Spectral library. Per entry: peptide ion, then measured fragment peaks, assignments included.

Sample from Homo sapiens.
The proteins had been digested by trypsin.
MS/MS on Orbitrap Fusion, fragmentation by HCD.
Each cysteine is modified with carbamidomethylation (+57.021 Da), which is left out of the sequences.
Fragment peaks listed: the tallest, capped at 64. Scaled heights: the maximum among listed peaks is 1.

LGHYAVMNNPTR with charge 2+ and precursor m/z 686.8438
129.101  0.057, 131.758  0.049, 136.075  0.059 = imm(Y), 147.112  0.052, 175.118  0.124 = y(1), 178.052  0.070,
195.088  0.099 = int. GH, 210.024  0.066, 273.134  0.103 = int. HY-CO, 290.160  0.075 = b(3)-H2O, 301.130  0.103 = int. HY, 308.172  0.395 = b(3),
328.191  0.060, 370.970  0.073, 443.244  0.111, 471.237  0.092 = b(4), 542.271  0.138 = b(5), 569.470  0.061,
601.296  0.073 = y(5), 601.794  0.198 = y(10)++, 612.784  0.088, 635.317  0.069, 644.338  0.064, 678.342  0.077 = prec-NH3++,
710.684  0.071, 731.855  0.072, 732.352  0.337 = y(6), 801.418  0.114, 831.407  0.312 = y(7), 841.418  0.076,
902.451  1.000 = y(8), 1065.519  0.779 = y(9)
Probability correct: 0.99

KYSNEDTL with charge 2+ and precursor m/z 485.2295
120.080  0.165, 129.102  1.000, 130.086  0.194, 132.102  0.960 = y(1), 136.076  0.479 = imm(Y), 147.112  0.202,
157.097  0.277, 169.133  0.208, 171.076  0.119, 171.112  0.107, 175.119  0.218, 181.059  0.109,
185.091  0.167, 187.143  0.153, 189.087  0.149, 197.127  0.107, 199.073  0.087, 202.082  0.154,
209.103  0.110, 215.139  0.191 = y(2)-H2O, 217.081  0.132, 233.150  0.368 = y(2), 244.092  0.144, 244.165  0.522,
247.144  0.129, 258.145  0.166, 274.156  0.097 = b(2)-H2O, 283.142  0.127, 292.165  0.251 = b(2), 328.112  0.093,
330.166  0.131 = y(3)-H2O, 331.125  0.180 = int. SNE, 359.120  0.096 = int. NED, 379.197  0.122 = b(3), 424.255  0.131, 429.129  0.090,
441.284  0.107, 446.151  0.127 = int. SNED, 448.217  0.102, 457.296  0.089, 468.284  0.090, 476.213  0.255 = b(4)-NH3,
480.245  0.090, 493.238  0.174 = b(4), 494.175  0.086, 547.197  0.134, 577.812  0.122, 586.325  0.402,
604.275  0.092 = b(5)-H2O, 605.261  0.191 = b(5)-NH3, 617.329  0.180, 622.283  0.332 = b(5), 635.859  0.264, 648.306  0.199,
720.284  0.234 = b(6)-NH3, 737.310  0.848 = b(6), 761.397  0.171, 804.477  0.147, 805.369  0.121, 820.347  0.212 = b(7)-H2O,
821.340  0.131, 827.463  0.099, 838.359  0.140 = b(7), 909.521  0.102
Probability correct: 0.99